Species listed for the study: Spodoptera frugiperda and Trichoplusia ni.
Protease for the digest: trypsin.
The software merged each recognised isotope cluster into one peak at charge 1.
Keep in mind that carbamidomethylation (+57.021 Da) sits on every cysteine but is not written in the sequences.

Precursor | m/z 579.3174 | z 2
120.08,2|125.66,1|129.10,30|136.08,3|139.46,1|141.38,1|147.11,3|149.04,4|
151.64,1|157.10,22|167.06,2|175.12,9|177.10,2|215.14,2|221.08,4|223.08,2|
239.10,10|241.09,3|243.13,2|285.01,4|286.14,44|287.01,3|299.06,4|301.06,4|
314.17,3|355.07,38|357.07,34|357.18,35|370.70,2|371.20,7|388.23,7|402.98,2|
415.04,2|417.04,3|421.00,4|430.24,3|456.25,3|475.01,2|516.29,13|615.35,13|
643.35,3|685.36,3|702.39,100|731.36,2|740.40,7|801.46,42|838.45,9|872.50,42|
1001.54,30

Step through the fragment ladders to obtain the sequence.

For the precursor at m/z 579.3174 in charge state 2+, the neutral mass is 1156.620 Da.

y ladder, starting at 19.018 for water plus a proton, read from the C-terminus:
y1 175.12: +156.10 = R
y3 388.23: +213.11 = a gap that fits G + R, or N + V (order open)
y4 516.29: +128.06 = Q
y5 615.35: +99.06 = V
y6 702.39: +87.04 = S
y7 801.46: +99.07 = V
y8 872.50: +71.04 = A
y9 1001.54: +129.04 = E
MH+ exceeds the last y ion by 156.09, corresponding to a gap that fits R, or G + V (order open)

We read the b series from the N-terminus, starting from a proton (1.007):
b? 157.10: +156.09 = a gap that fits R, or G + V (order open)
b? 286.14: +129.04 = E
b? 357.18: +71.04 = A
b? 456.25: +99.07 = V

These steps get as far as {156.09}EAVSVQ{213.11}R, leaving the gaps open.

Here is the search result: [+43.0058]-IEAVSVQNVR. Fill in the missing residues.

Gap 156.09 -> [+43.0058]-I (156.090)
Gap 213.11 -> NV (213.111)
The peptide's calculated mass is 1156.620 Da.

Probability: 0.90
Marked peaks: {"y1": 175.12, "y3": 388.23, "y4": 516.29, "y5": 615.35, "y6": 702.39, "y7": 801.46, "y8": 872.50, "y9": 1001.54, "b1": 157.10, "b2": 286.14, "b3": 357.18, "b4": 456.25, "y3-NH3": 371.20, "y6-NH3": 685.36, "a1": 129.10}